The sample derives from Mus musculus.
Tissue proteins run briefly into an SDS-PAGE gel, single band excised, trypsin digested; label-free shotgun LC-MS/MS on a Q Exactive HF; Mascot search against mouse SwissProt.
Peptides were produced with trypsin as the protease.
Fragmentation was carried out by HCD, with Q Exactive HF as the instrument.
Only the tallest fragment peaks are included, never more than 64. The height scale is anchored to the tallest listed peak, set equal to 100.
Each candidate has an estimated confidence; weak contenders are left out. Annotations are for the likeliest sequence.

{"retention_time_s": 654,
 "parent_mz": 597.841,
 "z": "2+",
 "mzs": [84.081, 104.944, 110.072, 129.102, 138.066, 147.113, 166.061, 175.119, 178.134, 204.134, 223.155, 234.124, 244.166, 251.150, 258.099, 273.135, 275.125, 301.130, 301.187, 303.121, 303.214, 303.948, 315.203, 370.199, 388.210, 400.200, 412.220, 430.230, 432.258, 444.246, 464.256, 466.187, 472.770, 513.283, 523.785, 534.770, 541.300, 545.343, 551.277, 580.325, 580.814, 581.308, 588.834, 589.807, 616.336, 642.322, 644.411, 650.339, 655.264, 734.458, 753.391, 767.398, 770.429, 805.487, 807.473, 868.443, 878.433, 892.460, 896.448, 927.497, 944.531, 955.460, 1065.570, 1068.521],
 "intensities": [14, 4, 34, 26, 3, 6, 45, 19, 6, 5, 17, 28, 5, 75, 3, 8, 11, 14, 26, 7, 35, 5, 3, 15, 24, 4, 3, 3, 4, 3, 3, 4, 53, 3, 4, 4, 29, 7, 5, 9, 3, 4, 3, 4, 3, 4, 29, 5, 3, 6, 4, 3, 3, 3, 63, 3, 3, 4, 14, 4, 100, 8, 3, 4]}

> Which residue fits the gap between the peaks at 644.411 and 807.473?
The separation is 163.062, consistent with tyrosine (Y) at residue mass 163.063.

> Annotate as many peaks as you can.
84.081 (imm K-NH3), 110.072 (imm H), 175.119 (y1), 223.155 (a2), 251.150 (b2), 273.135 (int. HY-CO), 275.125 (int. HH), 301.130 (int. HY), 303.214 (y2), 370.199 (b3-H2O), 388.210 (b3), 400.200 (int. HYV), 432.258 (y3), 464.256 (y7-NH3^2), 472.770 (y7^2), 513.283 (int. HYVI), 541.300 (y8^2), 545.343 (y4), 551.277 (b4), 588.834 (parent-H2O^2), 644.411 (y5), 650.339 (b5), 807.473 (y6), 892.460 (b7), 927.497 (y7-NH3), 944.531 (y7)

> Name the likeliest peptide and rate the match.
IHHYVIEKR
Assignment confidence: 99%
Runners-up: n/a
Likely co-fragmented peptide: KLSDHSVEPGK/2 at m/z 598.82, with 147.113 (y1), 204.134 (y2), 301.187 (y3), 430.230 (y4), 444.246 (b4), 581.308 (b5), 753.391 (y7), 896.448 (b8)